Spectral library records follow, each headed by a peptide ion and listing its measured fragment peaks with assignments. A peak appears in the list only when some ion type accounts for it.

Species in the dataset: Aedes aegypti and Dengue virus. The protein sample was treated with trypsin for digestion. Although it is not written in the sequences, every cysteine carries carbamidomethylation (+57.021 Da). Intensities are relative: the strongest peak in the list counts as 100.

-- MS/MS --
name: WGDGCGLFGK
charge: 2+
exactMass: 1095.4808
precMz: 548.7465
84.081 ... 9% immonium K-NH3,
86.097 ... 20% immonium L/I,
120.081 ... 18% immonium F,
129.102 ... 15% y1-H2O,
130.086 ... 4% y1-NH3,
147.112 ... 11% y1,
159.091 ... 20% immonium W,
186.123 ... 7% y2-H2O,
204.134 ... 25% y2,
216.113 ... 100% a2,
226.097 ... 4% b2-H2O,
244.108 ... 49% b2,
331.143 ... 3% a3,
333.085 ... 3% int(DGC),
333.191 ... 2% y3-H2O,
351.202 ... 48% y3,
390.107 ... 3% int(GDGC),
464.286 ... 6% y4,
521.307 ... 15% y5,
681.337 ... 26% y6,
738.360 ... 2% y7,
835.374 ... 7% y8-H2O,
853.384 ... 61% y8,
910.401 ... 3% y9
Confidence: 99%

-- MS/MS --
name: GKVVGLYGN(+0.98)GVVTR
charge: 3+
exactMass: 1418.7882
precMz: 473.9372
129.102 ... 18% int(VG-CO),
136.075 ... 100% immonium Y,
143.117 ... 5% int(GL-CO),
145.060 ... 3% int(GN(+0.98)-CO),
157.097 ... 2% int(VG),
158.091 ... 2% y1-NH3,
171.112 ... 2% int(GL),
171.148 ... 5% int(VV-CO),
173.055 ... 4% int(GN(+0.98)),
175.118 ... 15% y1,
186.123 ... 10% b2,
193.096 ... 2% int(YG-CO),
199.143 ... 2% int(VV),
201.122 ... 2% int(VT),
221.091 ... 4% int(YG),
230.076 ... 3% int(GN(+0.98)G),
256.164 ... 6% int(VVG),
259.139 ... 6% y2-NH3,
267.181 ... 7% b3-H2O,
270.180 ... 2% int(VGL),
272.124 ... 2% int(N(+0.98)GV),
276.166 ... 14% y2,
285.191 ... 6% b3,
329.145 ... 3% int(GN(+0.98)GV),
356.266 ... 3% a4,
358.206 ... 3% y3-NH3,
369.248 ... 3% int(VVGL),
375.234 ... 47% y3,
384.259 ... 6% b4,
441.280 ... 5% b5,
526.370 ... 6% a6,
531.323 ... 34% y5,
536.353 ... 4% b6-H2O,
554.364 ... 22% b6,
628.337 ... 2% y6-H2O,
629.324 ... 3% y6-NH3,
646.349 ... 22% y6,
685.360 ... 7% y7-H2O,
703.371 ... 53% y7,
717.425 ... 2% b7,
866.433 ... 6% y8,
946.493 ... 2% b10
Confidence: 99%